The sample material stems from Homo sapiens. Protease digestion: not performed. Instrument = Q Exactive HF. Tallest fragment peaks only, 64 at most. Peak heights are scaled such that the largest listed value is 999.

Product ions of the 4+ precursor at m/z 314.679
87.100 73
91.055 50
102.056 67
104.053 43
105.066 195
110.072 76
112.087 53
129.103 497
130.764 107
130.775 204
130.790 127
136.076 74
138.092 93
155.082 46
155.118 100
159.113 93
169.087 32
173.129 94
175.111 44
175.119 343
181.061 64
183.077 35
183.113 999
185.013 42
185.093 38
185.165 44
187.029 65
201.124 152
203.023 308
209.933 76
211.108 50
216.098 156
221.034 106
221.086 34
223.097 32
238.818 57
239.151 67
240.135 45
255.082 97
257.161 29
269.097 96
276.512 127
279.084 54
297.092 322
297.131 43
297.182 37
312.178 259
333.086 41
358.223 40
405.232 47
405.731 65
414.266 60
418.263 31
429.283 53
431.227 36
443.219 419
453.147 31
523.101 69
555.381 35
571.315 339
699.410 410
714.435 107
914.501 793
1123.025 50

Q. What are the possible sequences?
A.
- EVLSQKKMHR | 99%

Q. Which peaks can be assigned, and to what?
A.
y1 +R: 175.119
y2 +H: 312.178
y3 +M: 443.219
y4 +K: 571.315
y5 +K: 699.410
y7 +SQ: 914.501
b2-18: 211.108
a1: 102.056
a2: 201.124
immonium M: 104.053
immonium H: 110.072
immonium R-17: 112.087

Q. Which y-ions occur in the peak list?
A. y1, y2, y3, y4, y5 and y7.

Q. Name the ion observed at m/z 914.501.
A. The peak at m/z 914.501 is assigned to y7, which represents the last 7 residues (SQKKMHR), charge 1+.

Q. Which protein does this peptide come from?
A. Filamin-A (FLNA, P21333), residues 82 to 91.